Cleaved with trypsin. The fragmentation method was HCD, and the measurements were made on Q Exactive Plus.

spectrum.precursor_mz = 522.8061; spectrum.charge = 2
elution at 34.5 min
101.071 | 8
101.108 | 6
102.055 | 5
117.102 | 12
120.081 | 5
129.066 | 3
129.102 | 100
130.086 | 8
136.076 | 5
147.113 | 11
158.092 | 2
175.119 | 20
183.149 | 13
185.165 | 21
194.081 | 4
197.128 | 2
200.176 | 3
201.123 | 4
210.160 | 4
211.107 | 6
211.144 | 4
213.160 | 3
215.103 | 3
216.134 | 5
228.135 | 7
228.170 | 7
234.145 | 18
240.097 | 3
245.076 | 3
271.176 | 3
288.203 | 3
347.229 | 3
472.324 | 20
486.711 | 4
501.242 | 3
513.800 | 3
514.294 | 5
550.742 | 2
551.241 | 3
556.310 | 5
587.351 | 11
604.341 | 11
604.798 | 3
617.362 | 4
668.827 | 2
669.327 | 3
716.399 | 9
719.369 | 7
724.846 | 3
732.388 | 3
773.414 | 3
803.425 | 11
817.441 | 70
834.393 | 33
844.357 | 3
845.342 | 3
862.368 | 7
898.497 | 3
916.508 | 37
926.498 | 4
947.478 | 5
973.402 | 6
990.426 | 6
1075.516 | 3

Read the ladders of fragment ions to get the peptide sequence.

From precursor m/z 522.8061 and charge 2+, the neutral mass comes to 1043.598 Da.

y series, read from the C-terminus, beginning at water plus a proton (19.018):
y1 175.119: +156.101 = R
y2 288.203: +113.084 = L/I
y4 472.324: +184.121 = a gap (could be A + L/I, in either order)
y5 587.351: +115.027 = D
y6 716.399: +129.048 = E
y7 817.441: +101.042 = T
y8 916.508: +99.067 = V
Between the last y ion and the whole peptide (MH+): 128.10 = K

So far the sequence reads KVTED<gap 184.121>LR, with masses in place of the unread parts. L is written for L/I.

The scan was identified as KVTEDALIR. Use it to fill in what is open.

The gap of 184.121 is AL, calculated 184.121.
The peptide's calculated mass is 1043.598 Da.

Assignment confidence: 0.99
Fragment annotation:
* 175.12 = y1
* 288.20 = y2
* 472.32 = y4
* 587.35 = y5
* 716.40 = y6
* 817.44 = y7
* 916.51 = y8
* 228.17 = b2
* 158.09 = y1-NH3
* 271.18 = y2-NH3
* 898.50 = y8-H2O
* 210.16 = b2-H2O
* 211.14 = b2-NH3
* 101.11 = a1
* 200.18 = a2
* 513.80 = precursor-H2O(2+)
* 514.29 = precursor-NH3(2+)
* 102.06 = Imm-E